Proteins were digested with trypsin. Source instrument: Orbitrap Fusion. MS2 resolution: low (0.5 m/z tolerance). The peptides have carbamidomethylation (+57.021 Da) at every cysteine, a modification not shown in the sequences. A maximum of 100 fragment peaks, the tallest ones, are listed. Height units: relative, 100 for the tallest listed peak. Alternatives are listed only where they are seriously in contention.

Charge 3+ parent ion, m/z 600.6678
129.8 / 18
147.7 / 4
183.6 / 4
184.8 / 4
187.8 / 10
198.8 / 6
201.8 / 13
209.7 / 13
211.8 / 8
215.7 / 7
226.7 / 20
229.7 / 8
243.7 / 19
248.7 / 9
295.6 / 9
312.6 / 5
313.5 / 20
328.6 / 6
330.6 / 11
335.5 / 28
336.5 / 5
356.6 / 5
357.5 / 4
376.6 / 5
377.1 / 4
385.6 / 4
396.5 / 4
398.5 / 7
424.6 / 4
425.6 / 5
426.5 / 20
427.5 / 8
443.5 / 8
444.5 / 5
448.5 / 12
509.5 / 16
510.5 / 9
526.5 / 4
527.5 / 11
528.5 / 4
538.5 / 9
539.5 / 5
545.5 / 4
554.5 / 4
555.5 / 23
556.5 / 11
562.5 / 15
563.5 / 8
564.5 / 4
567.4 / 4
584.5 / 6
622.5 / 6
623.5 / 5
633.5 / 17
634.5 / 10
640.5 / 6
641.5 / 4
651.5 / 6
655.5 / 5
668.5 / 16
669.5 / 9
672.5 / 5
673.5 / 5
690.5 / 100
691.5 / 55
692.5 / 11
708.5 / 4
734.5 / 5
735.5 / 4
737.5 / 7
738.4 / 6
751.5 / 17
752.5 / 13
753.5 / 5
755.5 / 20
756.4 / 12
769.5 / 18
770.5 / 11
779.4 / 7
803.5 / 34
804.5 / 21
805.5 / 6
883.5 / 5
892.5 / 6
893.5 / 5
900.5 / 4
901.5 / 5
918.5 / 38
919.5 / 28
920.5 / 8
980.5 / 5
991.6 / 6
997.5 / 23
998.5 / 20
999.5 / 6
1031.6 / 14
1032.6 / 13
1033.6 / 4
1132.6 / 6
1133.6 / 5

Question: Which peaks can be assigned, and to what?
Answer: 448.5 y4, 562.5 y5 +N, 633.5 y6 +A, 690.5 y7 +G, 803.5 y8 +L, 918.5 y9 +D, 1031.6 y10 +L, 1132.6 y11 +T, 555.5 b5, 668.5 b6 +L, 769.5 b7 +T, 997.5 b9 +LD, 584.5 b11++ +LG, 672.5 y7-H2O, 651.5 b6-NH3, 751.5 b7-H2O, 556.5 b5 M+1, 563.5 y5 M+1, 669.5 b6 M+1, 691.5 y7 M+1, 804.5 y8 M+1, 919.5 y9 M+1, 1133.6 y11 M+1

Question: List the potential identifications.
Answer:
1. NKPSQLTLDLGANLSTK (prob. 0.99)

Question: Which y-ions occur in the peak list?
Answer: y4, y5, y6, y7, y8, y9, y10 and y11.

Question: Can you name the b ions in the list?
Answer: b5, b6, b7, b9 and b11.

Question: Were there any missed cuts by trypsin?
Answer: None present.

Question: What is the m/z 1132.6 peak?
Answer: The ion y11 gives the peak at m/z 1132.6; it corresponds to the last 11 residues (TLDLGANLSTK), charge 1+.